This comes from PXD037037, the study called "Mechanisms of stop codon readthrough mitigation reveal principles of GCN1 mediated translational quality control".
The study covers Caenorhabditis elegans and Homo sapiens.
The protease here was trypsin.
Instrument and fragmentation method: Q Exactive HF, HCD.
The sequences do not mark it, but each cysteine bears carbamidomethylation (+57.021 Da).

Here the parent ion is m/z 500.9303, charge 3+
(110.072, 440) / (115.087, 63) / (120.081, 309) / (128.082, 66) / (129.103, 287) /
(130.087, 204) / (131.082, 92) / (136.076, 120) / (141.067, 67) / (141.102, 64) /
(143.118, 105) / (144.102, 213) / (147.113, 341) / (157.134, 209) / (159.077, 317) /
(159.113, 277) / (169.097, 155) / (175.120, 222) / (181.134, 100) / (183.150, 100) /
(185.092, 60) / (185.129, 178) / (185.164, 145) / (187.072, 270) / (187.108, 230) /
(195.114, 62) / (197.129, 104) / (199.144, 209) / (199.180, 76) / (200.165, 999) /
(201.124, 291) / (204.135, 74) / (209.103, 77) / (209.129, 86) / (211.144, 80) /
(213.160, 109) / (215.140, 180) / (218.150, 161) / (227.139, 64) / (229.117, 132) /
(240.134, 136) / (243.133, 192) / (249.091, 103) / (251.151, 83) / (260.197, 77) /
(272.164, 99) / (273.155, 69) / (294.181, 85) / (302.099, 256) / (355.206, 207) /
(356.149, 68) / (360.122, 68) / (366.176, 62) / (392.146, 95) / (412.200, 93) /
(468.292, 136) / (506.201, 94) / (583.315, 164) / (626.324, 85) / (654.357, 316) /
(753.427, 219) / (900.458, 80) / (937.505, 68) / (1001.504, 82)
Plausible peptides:
  VSALETM[+15.9949]VADLHAK (99%)
Modifications: oxidation on M7 | Monoisotopic mass: 1499.7654 Da | Matched intensity: 38% | Bonds covered: 10 of 13 | Protein: ZZ-type domain-containing protein (sqst-1, Q22436) | Position in protein: 149-162 | Protein's organism: Caenorhabditis elegans | Measured neutral mass: 1499.769 Da | Stretches of unproven order: V1-S2, A3-E5
Annotation: 147.113 [y1]; 218.150 [y2]; 355.206 [y3]; 468.292 [y4]; 583.315 [y5]; 654.357 [y6]; 753.427 [y7]; 900.458 [y8]; 1001.504 [y9]; 187.108 [b2]; 129.103 [y1-H2O]; 130.087 [y1-NH3]; 201.124 [y2-NH3]; 937.505 [y9-CH4SO]; 169.097 [b2-H2O]; 240.134 [b3-H2O]; 159.113 [a2]; 366.176 [DLH internal]; 110.072 [imm. H]